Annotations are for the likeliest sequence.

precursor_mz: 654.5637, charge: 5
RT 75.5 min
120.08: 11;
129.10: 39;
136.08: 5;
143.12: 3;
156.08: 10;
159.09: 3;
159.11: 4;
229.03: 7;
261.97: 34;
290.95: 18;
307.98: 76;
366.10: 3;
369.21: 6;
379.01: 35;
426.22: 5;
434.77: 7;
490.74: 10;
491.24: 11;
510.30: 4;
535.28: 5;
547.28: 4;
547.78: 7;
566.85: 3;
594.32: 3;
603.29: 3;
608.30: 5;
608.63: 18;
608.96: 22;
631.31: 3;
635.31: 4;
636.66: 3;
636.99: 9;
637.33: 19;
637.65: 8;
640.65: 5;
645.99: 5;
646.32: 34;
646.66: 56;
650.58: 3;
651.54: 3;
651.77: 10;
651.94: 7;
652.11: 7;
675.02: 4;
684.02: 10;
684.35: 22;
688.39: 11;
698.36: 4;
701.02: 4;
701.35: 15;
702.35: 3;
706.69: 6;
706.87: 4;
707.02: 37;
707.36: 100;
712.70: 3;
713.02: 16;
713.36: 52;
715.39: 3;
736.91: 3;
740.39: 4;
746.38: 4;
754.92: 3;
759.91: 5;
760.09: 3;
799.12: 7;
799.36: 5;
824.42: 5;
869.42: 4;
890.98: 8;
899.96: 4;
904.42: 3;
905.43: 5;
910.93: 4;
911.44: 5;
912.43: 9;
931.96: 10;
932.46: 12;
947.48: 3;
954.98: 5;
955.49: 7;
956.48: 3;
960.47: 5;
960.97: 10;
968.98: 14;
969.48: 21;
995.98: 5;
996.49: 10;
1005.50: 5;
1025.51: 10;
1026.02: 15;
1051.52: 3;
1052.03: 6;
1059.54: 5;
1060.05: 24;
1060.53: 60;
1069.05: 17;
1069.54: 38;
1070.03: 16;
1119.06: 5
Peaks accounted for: y4 369.21, y6 +PQ 594.32, y18++ 890.98, y21++ +QDI 1069.05, b10++ 510.30, b11++ +L 566.85, b13++ +QD 688.39, y21-H2O++ 1060.05, y21-NH3++ 1060.53
Best hit: KRPGPAGELLLQDIPTGSAPAAQHRLPQPPVG (confidence 45%)
Precursor neutral mass: 3267.782 Da

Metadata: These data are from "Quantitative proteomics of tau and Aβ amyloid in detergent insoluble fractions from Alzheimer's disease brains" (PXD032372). Origin (species): Homo sapiens. 1% sarkosyl extraction of frontal cortex, 100,000g pellet, trypsin or Lys-N digestion, stable isotope labelled standards, label-free LC-MS/MS on Orbitrap. Protease used: Lys-N. The spectra come from Orbitrap Eclipse, and fragmentation was by HCD.